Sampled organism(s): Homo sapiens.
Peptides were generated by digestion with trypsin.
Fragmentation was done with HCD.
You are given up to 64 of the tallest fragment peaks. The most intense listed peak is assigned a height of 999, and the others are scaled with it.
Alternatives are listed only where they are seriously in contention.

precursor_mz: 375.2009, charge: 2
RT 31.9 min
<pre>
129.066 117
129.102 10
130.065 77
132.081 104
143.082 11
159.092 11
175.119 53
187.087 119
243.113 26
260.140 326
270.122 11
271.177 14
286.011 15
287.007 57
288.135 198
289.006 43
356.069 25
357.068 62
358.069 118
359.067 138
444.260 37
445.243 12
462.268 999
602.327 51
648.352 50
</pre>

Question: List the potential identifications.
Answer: {"TWSSLR": "good"}

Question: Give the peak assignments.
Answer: 175.12: y1 | 462.27: y4 | 648.35: y5 | 288.14: b2 | 271.18: y2-NH3 | 444.26: y4-H2O | 445.24: y4-NH3 | 270.12: b2-H2O | 260.14: a2 | 159.09: W immonium

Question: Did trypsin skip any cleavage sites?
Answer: None present.

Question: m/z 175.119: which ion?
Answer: Ion y1 is the peak at m/z 175.119: the last residue (R), charge 1+.